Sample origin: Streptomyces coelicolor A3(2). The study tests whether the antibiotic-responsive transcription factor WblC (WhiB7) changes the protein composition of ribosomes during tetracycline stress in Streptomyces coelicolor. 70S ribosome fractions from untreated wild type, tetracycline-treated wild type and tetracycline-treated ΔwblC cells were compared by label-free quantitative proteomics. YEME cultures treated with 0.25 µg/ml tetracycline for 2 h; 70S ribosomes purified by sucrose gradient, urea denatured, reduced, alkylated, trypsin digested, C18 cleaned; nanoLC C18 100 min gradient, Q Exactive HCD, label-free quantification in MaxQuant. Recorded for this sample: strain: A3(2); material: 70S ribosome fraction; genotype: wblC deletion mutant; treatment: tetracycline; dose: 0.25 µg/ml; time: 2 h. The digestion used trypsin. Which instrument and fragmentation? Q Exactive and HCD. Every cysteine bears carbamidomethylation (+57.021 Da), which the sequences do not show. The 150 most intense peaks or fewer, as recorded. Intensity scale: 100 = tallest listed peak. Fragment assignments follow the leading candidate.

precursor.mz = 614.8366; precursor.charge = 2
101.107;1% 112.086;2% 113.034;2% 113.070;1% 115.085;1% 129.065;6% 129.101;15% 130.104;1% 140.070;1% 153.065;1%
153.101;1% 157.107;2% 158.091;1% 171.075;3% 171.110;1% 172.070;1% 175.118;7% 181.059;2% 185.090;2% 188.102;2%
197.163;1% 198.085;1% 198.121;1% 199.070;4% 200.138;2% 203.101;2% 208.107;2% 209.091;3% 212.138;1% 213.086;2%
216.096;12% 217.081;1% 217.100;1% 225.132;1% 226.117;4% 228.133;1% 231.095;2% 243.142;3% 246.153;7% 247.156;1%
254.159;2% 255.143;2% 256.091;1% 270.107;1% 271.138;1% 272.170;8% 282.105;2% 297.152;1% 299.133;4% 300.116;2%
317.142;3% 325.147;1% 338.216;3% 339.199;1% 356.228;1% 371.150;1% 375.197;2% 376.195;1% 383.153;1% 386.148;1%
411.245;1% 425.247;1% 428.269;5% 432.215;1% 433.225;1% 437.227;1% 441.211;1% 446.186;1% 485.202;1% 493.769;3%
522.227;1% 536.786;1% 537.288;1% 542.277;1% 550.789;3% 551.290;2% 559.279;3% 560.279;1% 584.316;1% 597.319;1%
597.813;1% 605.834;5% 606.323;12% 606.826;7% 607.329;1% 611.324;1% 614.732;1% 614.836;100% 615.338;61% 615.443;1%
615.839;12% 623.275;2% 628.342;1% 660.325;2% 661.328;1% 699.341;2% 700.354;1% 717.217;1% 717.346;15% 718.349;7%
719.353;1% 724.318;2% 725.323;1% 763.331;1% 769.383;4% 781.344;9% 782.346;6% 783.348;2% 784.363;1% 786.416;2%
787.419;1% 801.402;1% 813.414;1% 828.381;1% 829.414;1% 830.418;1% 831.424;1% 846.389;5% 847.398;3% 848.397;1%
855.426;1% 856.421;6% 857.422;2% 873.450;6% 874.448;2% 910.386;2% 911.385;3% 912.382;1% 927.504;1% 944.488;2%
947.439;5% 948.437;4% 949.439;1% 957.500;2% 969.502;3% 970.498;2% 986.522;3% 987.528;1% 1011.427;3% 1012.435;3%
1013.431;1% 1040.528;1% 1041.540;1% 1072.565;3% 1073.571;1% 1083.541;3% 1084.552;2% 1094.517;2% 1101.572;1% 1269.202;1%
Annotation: 614.836: parent++; 615.338: parent++ iso1; 606.323: parent-NH3++; 615.839: parent++ iso2; 272.170: y2; 606.826: parent-NH3++ iso1; 175.118: y1; 856.421: y8-NH3; 873.450: y8; 605.834: parent-H2O++; 428.269: y3; 226.117: b2-NH3; 769.383: y7-NH3; 550.789: y10++; 1083.541: y10-NH3; 986.522: y9; 317.142: int(SGTA); 338.216: b3-H2O; 493.769: y9++; 969.502: y9-NH3; 243.142: b2; 551.290: y10++ iso1; 112.086: Imm-R-NH3; 786.416: y7; 255.143: y2-NH3; 957.500: b9; 1084.552: y10-NH3 iso1; 857.422: y8-NH3 iso1; 874.448: y8 iso1; 254.159: y2-H2O; 970.498: y9-NH3 iso1; 157.107: y1-H2O; 158.091: y1-NH3; 787.419: y7 iso1; 339.199: b3-NH3; 801.402: b8; 628.342: y5; 987.528: y9 iso1; 225.132: b2-H2O; 101.107: a1; 437.227: y8++; 607.329: parent-NH3++ iso2; 425.247: b4-H2O; 356.228: b3; 411.245: y3-NH3; 611.324: y5-NH3; 542.277: y10-NH3++
Shortlist:
- KNLSGTAERPR (near certain, 99%)
Mods: none
Molecular formula: C50H89N19O17
Theoretical neutral mass: 1227.6684 Da
Precursor error: -7.9 ppm
Backbone bonds with an ion: 8 of 10
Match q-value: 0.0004
Protein match: Large ribosomal subunit protein uL18 (rplR, P46788)
Location: 27-37
Species: Streptomyces coelicolor
Order not fixed by the main ion series: G5-T6, A7-E8